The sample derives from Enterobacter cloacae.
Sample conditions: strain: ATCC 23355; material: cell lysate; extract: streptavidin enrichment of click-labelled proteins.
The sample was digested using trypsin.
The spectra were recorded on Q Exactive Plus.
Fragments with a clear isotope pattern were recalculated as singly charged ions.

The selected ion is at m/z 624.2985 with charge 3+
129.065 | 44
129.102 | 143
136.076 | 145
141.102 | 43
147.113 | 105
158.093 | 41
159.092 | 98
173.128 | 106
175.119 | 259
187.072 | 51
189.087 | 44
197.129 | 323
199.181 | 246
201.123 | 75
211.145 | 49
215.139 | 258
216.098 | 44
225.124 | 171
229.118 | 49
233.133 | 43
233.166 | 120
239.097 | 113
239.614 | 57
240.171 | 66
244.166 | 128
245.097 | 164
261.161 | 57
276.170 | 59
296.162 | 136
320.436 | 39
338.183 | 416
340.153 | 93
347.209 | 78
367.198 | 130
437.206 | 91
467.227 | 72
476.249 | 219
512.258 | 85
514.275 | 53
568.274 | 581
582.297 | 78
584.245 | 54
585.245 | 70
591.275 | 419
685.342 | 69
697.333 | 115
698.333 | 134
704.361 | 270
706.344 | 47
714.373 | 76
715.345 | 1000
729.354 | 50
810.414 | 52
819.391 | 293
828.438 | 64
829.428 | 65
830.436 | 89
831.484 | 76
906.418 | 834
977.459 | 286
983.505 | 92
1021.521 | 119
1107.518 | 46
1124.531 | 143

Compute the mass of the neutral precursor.
Result 1869.874 Da; calc: (m/z − 1.00728) × 3.

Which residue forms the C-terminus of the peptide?
Residue: arginine (R).

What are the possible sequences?
ELAAFSQFASDLDEATR - 0.99

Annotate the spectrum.
y1 175.119
y2 276.170
y3 347.209
y4 476.249
y5 591.275
y6 704.361
y7 819.391
y8 906.418
y9 977.459
y10 1124.531
y1-NH3 158.093
y10-NH3 1107.518
b2-H2O 225.124
b3-H2O 296.162
b4-H2O 367.198
b5-H2O 514.275
b7-H2O 729.354
a2 215.139

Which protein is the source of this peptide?
ATP synthase subunit alpha (atpA, A0A330GMN2), residues 402 to 418.

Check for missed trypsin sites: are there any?
Zero.

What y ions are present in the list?
y1, y2, y3, y4, y5, y6, y7, y8, y9 and y10.

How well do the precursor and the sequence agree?
Expected m/z 624.2988; deviation -0.4 ppm.